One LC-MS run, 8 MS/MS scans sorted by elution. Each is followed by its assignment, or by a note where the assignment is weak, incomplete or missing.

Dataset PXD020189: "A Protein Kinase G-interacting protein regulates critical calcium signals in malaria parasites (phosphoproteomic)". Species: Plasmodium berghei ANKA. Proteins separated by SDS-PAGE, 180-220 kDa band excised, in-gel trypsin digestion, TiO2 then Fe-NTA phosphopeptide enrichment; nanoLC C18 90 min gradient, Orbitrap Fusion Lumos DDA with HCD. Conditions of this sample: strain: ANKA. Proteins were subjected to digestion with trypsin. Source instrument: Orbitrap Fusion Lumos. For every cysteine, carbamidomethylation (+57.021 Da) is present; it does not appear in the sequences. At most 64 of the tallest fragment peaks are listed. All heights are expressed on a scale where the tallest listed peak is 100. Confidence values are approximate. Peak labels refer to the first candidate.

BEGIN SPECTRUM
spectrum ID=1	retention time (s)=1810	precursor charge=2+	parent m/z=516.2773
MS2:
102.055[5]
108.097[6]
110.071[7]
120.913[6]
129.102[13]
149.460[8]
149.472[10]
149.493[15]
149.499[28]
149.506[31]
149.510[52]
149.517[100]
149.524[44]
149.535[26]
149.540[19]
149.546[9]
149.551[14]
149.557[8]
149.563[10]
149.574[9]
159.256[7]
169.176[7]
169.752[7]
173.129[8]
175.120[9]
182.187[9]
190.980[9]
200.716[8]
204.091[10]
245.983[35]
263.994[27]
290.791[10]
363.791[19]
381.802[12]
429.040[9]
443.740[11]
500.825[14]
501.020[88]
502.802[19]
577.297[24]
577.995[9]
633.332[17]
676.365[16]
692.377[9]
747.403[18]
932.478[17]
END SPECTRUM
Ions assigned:
- a2, 129.102
- y1, 175.120
- y5, 577.297
- y6, 676.365
- y7, 747.403
- y9, 932.478
Assignment: VGQAVSDVTR
Assignment confidence: fairly high, 90%
Close rivals: none
Elemental formula: C42H74N14O16; Backbone bonds with an ion: 5 of 9; Measured neutral mass: 1030.540 Da

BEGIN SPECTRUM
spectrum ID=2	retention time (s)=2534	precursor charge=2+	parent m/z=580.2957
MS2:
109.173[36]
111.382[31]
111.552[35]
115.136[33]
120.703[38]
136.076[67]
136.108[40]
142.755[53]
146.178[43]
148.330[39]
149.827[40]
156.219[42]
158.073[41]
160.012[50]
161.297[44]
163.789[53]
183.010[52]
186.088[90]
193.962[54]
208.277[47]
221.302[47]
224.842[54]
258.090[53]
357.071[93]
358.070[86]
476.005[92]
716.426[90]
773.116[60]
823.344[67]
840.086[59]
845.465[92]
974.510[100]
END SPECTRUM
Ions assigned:
- b2, 186.088
- y6, 716.426
- y7, 845.465
- y8, 974.510
Assignment: ANEEIEVEVK
Assignment confidence: fairly high, 90%
Close rivals: none
Elemental formula: C49H82N12O20; Backbone bonds with an ion: 3 of 9; Measured neutral mass: 1158.577 Da

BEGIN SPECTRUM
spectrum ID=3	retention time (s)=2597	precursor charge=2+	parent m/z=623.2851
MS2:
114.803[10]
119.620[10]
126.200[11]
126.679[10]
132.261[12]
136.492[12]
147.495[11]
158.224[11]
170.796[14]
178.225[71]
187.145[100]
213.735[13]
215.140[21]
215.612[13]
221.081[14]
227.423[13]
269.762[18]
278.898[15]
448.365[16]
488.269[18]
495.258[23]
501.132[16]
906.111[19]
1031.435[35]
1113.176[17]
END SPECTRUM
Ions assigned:
- a2, 187.145
- b2, 215.140
- y4, 495.258
- y8, 1031.435
Assignment: TIEEYDNFSK
Assignment confidence: low, 60%
Close rivals: none
Measured neutral mass: 1244.556 Da

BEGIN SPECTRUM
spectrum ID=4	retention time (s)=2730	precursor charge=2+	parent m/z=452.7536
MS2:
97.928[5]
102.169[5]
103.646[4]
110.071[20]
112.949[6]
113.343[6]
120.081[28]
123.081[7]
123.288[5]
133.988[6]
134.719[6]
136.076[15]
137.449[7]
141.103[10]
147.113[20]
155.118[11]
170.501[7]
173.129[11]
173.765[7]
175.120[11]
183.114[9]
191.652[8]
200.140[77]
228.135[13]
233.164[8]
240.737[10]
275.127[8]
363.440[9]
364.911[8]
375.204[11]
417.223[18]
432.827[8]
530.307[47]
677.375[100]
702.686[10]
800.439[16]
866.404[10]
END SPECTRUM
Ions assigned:
- imm(F), 120.081
- y1, 175.120
- a2, 200.140
- b2, 228.135
- b3, 375.204
- y3, 417.223
- y4, 530.307
- y5, 677.375
Assignment: NLFIQNR
Assignment confidence: fairly high, 90%
Close rivals: none
Elemental formula: C40H65N13O11; Backbone bonds with an ion: 4 of 6; Measured neutral mass: 903.493 Da

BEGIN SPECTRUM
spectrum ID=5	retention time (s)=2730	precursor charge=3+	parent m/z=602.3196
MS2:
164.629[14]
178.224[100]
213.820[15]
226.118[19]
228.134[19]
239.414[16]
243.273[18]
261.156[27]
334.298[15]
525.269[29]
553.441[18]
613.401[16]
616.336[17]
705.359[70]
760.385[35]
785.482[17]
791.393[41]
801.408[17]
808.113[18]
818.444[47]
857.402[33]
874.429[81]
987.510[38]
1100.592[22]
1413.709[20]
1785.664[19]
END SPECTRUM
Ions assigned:
- int LN, 228.134
- y2, 261.156
- b6, 705.359
- y6, 760.385
- b7, 818.444
- y7-NH3, 857.402
- y7, 874.429
- y8, 987.510
- y9, 1100.592
- b12-H2O, 1413.709
Assignment: YKENGIILNEQEINK
Assignment confidence: fairly high, 90%
Close rivals: none
Elemental formula: C79H129N21O27; Backbone bonds with an ion: 5 of 14; Measured neutral mass: 1803.937 Da

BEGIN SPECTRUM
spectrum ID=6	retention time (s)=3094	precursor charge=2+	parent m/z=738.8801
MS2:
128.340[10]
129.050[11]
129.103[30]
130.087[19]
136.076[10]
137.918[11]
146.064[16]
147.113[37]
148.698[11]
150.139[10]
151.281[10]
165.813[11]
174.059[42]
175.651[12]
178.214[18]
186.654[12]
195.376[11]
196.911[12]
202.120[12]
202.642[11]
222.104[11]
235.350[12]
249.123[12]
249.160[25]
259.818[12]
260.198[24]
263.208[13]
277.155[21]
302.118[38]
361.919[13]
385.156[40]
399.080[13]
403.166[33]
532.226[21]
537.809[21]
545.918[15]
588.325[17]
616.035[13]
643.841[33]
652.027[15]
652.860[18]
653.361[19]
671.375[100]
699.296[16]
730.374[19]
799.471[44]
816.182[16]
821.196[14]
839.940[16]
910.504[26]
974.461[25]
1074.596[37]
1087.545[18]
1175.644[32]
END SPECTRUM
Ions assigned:
- y1-H2O, 129.103
- y1-NH3, 130.087
- a1, 146.064
- y1, 147.113
- b1, 174.059
- int TF, 249.123
- y2, 260.198
- b2, 302.118
- b3-H2O, 385.156
- b3, 403.166
- b4-H2O, 532.226
- y10²⁺, 588.325
- y11-NH3²⁺, 643.841
- y6-H2O, 653.361
- y6, 671.375
- precursor-NH3²⁺, 730.374
- y7, 799.471
- y8-NH3, 910.504
- y9, 1074.596
- y10, 1175.644
Assignment: [Acetyl]-MQTFQKPENALK
Assignment confidence: high, 99%
Close rivals: none
Elemental formula: C65H105N17O20S; Backbone bonds with an ion: 7 of 11; Measured neutral mass: 1475.746 Da

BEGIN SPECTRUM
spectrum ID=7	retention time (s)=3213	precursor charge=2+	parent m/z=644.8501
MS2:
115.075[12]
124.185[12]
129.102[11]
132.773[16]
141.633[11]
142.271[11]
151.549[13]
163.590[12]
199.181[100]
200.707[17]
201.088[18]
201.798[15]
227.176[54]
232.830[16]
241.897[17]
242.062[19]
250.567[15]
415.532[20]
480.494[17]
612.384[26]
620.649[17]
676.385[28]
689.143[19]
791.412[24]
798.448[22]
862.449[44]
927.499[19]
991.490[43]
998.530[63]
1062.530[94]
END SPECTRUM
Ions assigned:
- a2, 199.181
- int AE, 201.088
- b2, 227.176
- y6-CH4SO, 612.384
- y6, 676.385
- y7, 791.412
- y8-CH4SO, 798.448
- y8, 862.449
- y9-CH4SO, 927.499
- y9, 991.490
- y10-CH4SO, 998.530
- y10, 1062.530
Assignment: ILAEADGIM[Oxidation]IAR
Assignment confidence: fairly high, 90%
Close rivals: none
Elemental formula: C55H97N15O18S; Backbone bonds with an ion: 5 of 11; Measured neutral mass: 1287.686 Da

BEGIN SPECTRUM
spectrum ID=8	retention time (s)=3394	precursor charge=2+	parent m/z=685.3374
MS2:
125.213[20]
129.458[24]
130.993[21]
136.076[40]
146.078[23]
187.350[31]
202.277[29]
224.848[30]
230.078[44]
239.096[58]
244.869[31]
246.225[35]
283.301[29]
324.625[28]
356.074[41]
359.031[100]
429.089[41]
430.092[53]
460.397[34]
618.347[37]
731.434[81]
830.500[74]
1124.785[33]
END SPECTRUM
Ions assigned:
- imm(Y), 136.076
- b2, 230.078
- y6, 618.347
- y7, 731.434
- y8, 830.500
Assignment: DNYM[Oxidation]VLDATALK
Assignment confidence: fairly high, 90%
Close rivals: none
Elemental formula: C59H96N14O21S; Backbone bonds with an ion: 4 of 11; Measured neutral mass: 1368.660 Da